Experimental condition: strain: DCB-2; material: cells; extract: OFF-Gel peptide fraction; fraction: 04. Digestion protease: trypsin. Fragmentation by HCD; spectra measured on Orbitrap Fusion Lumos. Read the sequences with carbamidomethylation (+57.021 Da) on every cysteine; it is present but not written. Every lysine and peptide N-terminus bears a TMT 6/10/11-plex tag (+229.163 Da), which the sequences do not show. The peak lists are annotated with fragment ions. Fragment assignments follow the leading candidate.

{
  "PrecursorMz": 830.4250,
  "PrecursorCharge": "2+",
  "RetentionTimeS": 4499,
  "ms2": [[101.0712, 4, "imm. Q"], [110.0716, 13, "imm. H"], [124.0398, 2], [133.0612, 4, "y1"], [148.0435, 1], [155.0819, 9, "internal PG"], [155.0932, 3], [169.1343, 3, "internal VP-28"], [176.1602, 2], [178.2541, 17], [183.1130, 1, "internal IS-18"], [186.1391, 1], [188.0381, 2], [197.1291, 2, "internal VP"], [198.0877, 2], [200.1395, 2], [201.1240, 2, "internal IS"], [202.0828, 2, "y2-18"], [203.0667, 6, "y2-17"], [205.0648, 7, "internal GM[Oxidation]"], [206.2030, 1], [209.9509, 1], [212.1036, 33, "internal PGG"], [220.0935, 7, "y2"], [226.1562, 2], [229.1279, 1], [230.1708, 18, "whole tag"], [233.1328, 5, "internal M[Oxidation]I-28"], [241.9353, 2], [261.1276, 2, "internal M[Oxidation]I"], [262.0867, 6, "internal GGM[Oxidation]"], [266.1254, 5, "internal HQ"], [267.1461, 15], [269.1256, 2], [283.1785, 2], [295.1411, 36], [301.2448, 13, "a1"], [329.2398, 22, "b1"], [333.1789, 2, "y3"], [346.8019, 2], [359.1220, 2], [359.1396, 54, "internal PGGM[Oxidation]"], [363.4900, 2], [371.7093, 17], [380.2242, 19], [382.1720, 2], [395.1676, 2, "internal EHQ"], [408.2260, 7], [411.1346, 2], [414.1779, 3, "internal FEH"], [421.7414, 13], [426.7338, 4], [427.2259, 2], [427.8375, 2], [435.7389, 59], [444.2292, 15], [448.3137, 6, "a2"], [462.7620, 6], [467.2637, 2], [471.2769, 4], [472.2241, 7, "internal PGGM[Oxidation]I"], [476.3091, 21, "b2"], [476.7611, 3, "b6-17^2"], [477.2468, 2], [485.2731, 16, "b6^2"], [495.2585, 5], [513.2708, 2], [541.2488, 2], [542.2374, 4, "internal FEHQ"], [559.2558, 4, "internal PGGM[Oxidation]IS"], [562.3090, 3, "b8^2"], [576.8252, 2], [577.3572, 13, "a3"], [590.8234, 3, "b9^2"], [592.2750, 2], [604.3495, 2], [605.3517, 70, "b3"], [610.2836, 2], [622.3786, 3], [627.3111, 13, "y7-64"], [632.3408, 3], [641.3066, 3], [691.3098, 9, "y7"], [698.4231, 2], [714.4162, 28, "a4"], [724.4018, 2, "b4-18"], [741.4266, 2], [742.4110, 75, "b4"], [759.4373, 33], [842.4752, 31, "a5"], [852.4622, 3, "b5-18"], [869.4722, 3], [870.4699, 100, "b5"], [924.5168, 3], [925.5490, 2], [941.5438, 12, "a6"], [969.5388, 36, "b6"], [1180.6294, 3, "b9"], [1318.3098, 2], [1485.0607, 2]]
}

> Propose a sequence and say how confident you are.
VFEHQVPGGM[Oxidation]ISN (prob. 99%)

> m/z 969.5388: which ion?
Ion b6 is the peak at m/z 969.5388: the first 6 residues (VFEHQV), charge 1+.

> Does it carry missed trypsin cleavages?
Count: 0.